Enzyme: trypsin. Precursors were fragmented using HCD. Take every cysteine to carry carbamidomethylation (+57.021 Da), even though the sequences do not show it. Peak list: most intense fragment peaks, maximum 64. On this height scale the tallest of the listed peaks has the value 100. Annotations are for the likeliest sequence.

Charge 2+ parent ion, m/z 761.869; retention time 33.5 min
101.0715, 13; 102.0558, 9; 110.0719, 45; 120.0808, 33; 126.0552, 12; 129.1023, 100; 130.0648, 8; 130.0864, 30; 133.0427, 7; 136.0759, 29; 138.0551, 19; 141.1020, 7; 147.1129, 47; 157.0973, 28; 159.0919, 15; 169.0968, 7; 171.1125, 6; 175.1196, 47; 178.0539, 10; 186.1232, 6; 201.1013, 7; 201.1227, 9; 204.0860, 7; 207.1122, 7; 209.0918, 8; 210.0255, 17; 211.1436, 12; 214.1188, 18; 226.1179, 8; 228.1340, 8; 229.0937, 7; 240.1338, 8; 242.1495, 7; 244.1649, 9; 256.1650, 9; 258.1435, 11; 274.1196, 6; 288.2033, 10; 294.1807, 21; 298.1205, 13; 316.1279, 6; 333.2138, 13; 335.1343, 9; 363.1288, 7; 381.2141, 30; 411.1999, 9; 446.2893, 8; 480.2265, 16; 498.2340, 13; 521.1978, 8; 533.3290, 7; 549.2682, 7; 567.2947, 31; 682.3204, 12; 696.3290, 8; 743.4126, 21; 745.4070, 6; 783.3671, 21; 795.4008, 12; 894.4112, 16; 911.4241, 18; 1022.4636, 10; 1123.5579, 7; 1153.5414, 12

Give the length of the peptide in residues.
A total of 13 residues.

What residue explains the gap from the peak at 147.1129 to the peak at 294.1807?
Spacing 147.0678 -> phenylalanine (F), residue mass 147.0684.

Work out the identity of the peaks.
101.0715 (Q immonium); 120.0808 (F immonium); 129.1023 (a2); 130.0864 (y1-NH3); 147.1129 (y1); 157.0973 (b2); 159.0919 (W immonium); 186.1232 (int VN-CO); 214.1188 (int VN); 229.0937 (int NN); 256.1650 (b3); 274.1196 (int WS); 294.1807 (y2); 381.2141 (y3); 567.2947 (y4); 682.3204 (y5); 783.3671 (y6); 894.4112 (y7-NH3); 911.4241 (y7); 1022.4636 (y8-NH3); 1153.5414 (y9)

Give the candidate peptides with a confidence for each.
  GVVNNQQTDWSFK [very strong, 99%]

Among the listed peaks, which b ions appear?
b2 and b3.